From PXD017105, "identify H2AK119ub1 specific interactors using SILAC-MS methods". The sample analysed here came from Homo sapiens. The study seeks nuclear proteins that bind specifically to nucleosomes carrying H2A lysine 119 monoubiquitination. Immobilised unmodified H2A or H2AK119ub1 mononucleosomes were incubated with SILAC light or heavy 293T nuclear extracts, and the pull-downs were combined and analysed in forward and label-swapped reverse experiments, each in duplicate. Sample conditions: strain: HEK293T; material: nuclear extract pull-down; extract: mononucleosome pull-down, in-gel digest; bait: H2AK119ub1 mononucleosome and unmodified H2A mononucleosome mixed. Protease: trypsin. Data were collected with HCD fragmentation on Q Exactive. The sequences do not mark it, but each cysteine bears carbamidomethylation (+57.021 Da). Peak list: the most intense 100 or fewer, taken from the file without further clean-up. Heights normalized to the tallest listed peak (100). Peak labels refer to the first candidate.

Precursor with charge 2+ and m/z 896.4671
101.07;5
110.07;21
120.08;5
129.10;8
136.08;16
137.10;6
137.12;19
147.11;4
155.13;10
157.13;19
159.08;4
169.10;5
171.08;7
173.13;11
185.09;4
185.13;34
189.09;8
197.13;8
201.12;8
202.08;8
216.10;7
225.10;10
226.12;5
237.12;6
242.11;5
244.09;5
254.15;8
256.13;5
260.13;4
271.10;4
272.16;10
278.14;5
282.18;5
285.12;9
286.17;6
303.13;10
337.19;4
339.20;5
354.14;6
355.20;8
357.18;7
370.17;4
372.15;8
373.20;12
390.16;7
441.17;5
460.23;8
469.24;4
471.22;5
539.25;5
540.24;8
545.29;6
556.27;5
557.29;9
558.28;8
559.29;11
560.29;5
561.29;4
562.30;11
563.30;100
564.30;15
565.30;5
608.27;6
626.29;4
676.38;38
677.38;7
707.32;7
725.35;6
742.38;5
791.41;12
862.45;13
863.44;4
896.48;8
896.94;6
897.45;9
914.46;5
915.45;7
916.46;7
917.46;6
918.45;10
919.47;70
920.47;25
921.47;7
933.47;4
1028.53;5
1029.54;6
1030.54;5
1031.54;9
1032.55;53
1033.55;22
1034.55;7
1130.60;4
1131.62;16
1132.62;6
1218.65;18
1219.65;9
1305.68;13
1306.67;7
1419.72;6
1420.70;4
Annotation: none
Match: none found
Observed mass: 1790.920 Da